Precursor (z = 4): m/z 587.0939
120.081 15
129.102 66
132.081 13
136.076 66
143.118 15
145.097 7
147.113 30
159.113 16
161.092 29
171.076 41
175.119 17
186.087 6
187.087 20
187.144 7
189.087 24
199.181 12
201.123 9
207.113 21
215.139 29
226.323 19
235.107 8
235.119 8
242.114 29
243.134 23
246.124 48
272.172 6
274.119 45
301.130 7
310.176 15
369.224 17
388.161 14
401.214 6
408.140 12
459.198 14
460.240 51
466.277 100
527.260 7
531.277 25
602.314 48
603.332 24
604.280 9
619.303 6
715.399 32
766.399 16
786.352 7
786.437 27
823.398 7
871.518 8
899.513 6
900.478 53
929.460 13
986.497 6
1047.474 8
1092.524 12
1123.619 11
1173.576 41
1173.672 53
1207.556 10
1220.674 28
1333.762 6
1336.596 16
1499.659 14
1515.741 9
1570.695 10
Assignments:
120.081  Imm-F
129.102  y1-H2O
136.076  Imm-Y
147.113  y1
199.181  a2
871.518  a7
899.513  b7
1123.619  y10
1220.674  y11
1333.762  y12
Top hit: LLHKYPFILPHQQVDKGAIK
Probability: 0.90
Modified residues: none | Chemical formula: C112H177N29O26 | Precursor mass error: +1.9 ppm | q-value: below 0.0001 | Organism: Rattus norvegicus | Order not shown by the fragments: L1-F7, H11-I19
Apparently also in the isolation window: STAYEDYYYHPPPR, 3+, precursor 586.93. Ions: y1 175.119, b2 189.087, y2 272.172, y3 369.224, y4 466.277, y5 603.332, y6 766.399, y7 929.460, y8 1092.524, y9 1207.556, y10 1336.596, y11 1499.659, y12 1570.695

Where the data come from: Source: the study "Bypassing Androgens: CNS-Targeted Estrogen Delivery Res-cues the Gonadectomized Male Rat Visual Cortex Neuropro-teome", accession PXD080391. This sample is of Rattus norvegicus origin. Experimental condition: strain: Brown Norway; material: visual cortex; treatment: orchiectomy. Enzymatic digestion was performed using trypsin. Data acquired on Orbitrap Exploris 480.